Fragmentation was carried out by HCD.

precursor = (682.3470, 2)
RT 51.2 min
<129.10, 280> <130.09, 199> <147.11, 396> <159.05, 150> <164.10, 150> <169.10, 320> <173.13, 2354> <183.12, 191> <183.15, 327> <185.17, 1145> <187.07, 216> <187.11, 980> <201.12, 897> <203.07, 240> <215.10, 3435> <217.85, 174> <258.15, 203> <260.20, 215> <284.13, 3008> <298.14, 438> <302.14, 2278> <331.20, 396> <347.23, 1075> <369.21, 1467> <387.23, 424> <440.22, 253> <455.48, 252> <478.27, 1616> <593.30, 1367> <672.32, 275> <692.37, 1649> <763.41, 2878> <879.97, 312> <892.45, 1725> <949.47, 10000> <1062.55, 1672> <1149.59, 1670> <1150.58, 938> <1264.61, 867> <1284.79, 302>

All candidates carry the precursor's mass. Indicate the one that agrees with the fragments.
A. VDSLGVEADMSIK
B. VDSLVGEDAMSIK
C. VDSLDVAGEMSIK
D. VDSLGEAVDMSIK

Option D. Matching b and y ions: 12 for A, 10 for B, 10 for C and 15 for D.

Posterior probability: 99%
Peaks accounted for:
147.11 y1
260.20 y2
347.23 y3
478.27 y4
593.30 y5
692.37 y6
763.41 y7
892.45 y8
949.47 y9
1062.55 y10
1149.59 y11
1264.61 y12
215.10 b2
302.14 b3
672.32 b7
129.10 y1-H2O
130.09 y1-NH3
284.13 b3-H2O
187.11 a2
173.13 internal-SL-CO
183.12 internal-SL-H2O
187.07 internal-GE
201.12 internal-SL
203.07 internal-DS
258.15 internal-SLG